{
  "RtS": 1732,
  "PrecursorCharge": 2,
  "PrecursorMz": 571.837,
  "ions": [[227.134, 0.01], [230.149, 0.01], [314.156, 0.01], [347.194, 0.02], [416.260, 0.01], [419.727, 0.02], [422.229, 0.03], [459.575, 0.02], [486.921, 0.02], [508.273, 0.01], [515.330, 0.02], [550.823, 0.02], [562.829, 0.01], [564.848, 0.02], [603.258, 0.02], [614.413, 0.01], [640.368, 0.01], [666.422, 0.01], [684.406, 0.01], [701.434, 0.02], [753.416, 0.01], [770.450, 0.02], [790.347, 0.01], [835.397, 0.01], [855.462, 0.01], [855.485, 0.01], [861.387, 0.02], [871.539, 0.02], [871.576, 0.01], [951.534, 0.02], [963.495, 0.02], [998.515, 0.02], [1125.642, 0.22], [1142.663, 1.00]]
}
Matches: {"RDGLSVVAGLR": 0.90}
Elemental formula: C48H87N17O15 | Calculated mass: 1141.6568 Da | Intensity explained: 66% | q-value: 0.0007 | Source protein: DNA-binding response regulator (BruAb1_0631, Q57EC8) | Residues: 57-67 | Observed mass: 1141.659 Da
Assigned peaks: 416.260 y4 | 419.727 b9-NH3 2+ | 515.330 y5 | 562.829 parent-H2O 2+ | 684.406 y7-NH3 | 701.434 y7 | 855.462 b9 | 871.539 y9 | 951.534 b10-NH3 | 1142.663 parent

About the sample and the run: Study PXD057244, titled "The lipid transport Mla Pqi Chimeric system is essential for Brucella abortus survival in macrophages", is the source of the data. Source species: Brucella abortus. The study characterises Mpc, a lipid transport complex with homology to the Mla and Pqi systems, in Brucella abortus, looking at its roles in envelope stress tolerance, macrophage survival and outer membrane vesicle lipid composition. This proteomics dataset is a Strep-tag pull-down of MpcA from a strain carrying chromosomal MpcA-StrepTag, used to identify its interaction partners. Sample details: material: cell lysate; extract: Strep-tag affinity pull-down of MpcA (MagStrep XT beads). enzyme=trypsin. Spectrometer: timsTOF Pro.